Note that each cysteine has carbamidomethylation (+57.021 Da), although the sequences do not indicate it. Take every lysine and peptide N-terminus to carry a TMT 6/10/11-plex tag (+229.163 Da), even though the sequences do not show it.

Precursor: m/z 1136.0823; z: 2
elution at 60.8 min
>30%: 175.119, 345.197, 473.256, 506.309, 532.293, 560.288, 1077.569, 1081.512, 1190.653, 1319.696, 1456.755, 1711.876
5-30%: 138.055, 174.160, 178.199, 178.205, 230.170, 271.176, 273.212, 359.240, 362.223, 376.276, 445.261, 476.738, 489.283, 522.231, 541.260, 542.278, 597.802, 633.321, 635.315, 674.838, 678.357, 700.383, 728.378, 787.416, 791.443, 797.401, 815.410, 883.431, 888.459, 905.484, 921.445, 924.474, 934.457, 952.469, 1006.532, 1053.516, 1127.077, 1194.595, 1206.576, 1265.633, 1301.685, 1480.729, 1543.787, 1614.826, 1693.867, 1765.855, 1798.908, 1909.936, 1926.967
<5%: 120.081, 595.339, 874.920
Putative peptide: DQSPASHEIATNLGDFALR, probability 0.50; DQSPASHEIATNLGDFAIR, probability 0.50
Leucine and isoleucine cannot be told apart here.
Observed mass: 2270.150 Da
Assignments (best match):
| m/z | ion |
|---|---|
| 120.081 | imm(F) |
| 175.119 | y(1) |
| 230.170 | whole tag |
| 271.176 | y(2)-NH3 |
| 345.197 | b(1) |
| 359.240 | y(3) |
| 445.261 | a(2) |
| 473.256 | b(2) |
| 489.283 | y(4)-NH3 |
| 506.309 | y(4) |
| 522.231 | internal PASHE |
| 532.293 | a(3) |
| 542.278 | b(3)-H2O |
| 560.288 | b(3) |
| 597.802 | b(9)^2 |
| 633.321 | b(10)^2 |
| 635.315 | internal PASHEI |
| 674.838 | b(11)-H2O^2 |
| 678.357 | y(6) |
| 700.383 | a(5) |
| 728.378 | b(5) |
| 787.416 | a(6) |
| 791.443 | y(7) |
| 797.401 | b(13)^2 |
| 815.410 | b(6) |
| 874.920 | b(15)-NH3^2 |
| 883.431 | b(15)^2 |
| 888.459 | y(8)-NH3 |
| 905.484 | y(8) |
| 924.474 | a(7) |
| 934.457 | b(7)-H2O |
| 952.469 | b(7) |
| 1006.532 | y(9) |
| 1053.516 | a(8) |
| 1077.569 | y(10) |
| 1081.512 | b(8) |
| 1127.077 | prec-H2O^2 |
| 1190.653 | y(11) |
| 1194.595 | b(9) |
| 1265.633 | b(10) |
| 1301.685 | y(12)-H2O |
| 1319.696 | y(12) |
| 1456.755 | y(13) |
| 1480.729 | b(12) |
| 1543.787 | y(14) |
| 1614.826 | y(15) |
| 1693.867 | y(16)-H2O |
| 1711.876 | y(16) |
| 1765.855 | b(15) |
| 1798.908 | y(17) |
| 1909.936 | y(18)-NH3 |
| 1926.967 | y(18) |

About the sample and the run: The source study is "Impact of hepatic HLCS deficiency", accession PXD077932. The sample was taken from Mus musculus. Sample details: run type: fraction series; material: liver; genotype: Hlcs floxed; time: 24 h fasted; tmt mix: eGFP-injected control and iCre-injected Hlcs liver knockout; fraction: 16. Proteins were cut into peptides with trypsin. Acquired on Orbitrap Fusion Lumos with HCD.